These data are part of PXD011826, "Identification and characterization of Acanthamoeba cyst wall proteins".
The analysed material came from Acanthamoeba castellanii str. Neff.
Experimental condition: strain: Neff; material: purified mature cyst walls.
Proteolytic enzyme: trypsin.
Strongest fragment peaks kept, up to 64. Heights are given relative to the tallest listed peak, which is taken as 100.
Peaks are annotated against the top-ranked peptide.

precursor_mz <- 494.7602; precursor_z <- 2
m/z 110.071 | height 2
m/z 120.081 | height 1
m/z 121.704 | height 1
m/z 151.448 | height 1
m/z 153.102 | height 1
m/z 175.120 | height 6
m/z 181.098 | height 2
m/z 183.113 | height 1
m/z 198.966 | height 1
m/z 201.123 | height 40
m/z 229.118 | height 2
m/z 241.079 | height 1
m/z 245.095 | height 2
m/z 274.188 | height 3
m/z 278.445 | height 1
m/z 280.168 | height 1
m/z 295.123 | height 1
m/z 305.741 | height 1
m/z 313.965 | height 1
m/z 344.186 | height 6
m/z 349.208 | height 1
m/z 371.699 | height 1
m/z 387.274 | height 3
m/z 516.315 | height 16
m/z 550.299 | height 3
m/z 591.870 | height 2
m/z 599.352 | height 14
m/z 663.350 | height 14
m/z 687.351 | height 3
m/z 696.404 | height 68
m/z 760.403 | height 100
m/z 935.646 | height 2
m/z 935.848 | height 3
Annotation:
y1: 175.120
a2: 201.123
b2: 229.118
PM(+15.99) internal: 245.095
y2: 274.188
y6-H2O++: 371.699
y3: 387.274
y4: 516.315
y5-CH4SO: 599.352
y5: 663.350
y6-CH4SO: 696.404
y6: 760.403
Top hit: DLPM(+15.99)ELVR
How sure: 0.95
Modified residues: oxidation on M4; Theoretical neutral mass: 987.5059 Da; Explained intensity: 88%; Cleavages seen: 6 of 7; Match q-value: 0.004; Source protein: Twinarginine translocation pathway protein, putative (ACA1_068450, L8HFQ2); Position in protein: 392-399; Taxon: Acanthamoeba castellanii; Order not shown by the fragments: D1-L2